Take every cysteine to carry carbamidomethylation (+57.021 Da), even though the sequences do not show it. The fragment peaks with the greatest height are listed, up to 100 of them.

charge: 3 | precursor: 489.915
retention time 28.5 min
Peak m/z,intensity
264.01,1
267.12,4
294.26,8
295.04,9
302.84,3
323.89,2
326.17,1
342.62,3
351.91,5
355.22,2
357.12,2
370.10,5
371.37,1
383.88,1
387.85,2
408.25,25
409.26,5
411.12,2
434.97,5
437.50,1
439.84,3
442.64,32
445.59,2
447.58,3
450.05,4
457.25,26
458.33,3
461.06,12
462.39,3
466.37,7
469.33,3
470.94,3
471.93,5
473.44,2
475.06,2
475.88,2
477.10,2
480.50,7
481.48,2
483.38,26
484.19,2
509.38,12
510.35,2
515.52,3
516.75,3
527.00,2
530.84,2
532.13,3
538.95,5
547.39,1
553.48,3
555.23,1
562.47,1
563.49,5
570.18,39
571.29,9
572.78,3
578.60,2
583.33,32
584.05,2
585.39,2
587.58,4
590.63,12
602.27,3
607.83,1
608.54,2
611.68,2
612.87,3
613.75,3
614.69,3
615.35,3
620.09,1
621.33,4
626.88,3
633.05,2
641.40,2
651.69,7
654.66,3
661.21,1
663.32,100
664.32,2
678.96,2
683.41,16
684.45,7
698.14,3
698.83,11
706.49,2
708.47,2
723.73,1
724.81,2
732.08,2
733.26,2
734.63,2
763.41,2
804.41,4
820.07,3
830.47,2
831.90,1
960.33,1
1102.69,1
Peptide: AACFGEALKPEFK (confident)
Mods: only the fixed ones
Molecular formula: C67H102N16O19S
Bond coverage: 5 of 12
From protein: Serine hydroxymethyltransferase (glyA, B2UM06)
Location: 416-428
Organism: Akkermansia muciniphila
Neutral mass: 1466.723 Da
Peak labels: y2 = 294.26, y11 3+ = 442.64, b4 = 450.05, y10 2+ = 583.33, y11 2+ = 663.32, y12 2+ = 698.83

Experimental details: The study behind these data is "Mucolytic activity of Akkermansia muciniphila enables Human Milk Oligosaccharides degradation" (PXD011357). Biological source: Akkermansia muciniphila ATCC BAA-835. Sample conditions: strain: Muc T (ATCC BAA-835); material: cells; genotype: wild type; medium: basal medium with 0.5% purified mucin; time: 15 h. Proteins were proteolysed with trypsin. Spectra were recorded on LTQ Orbitrap using CID fragmentation. Expect fragment mass errors of up to 0.5 m/z.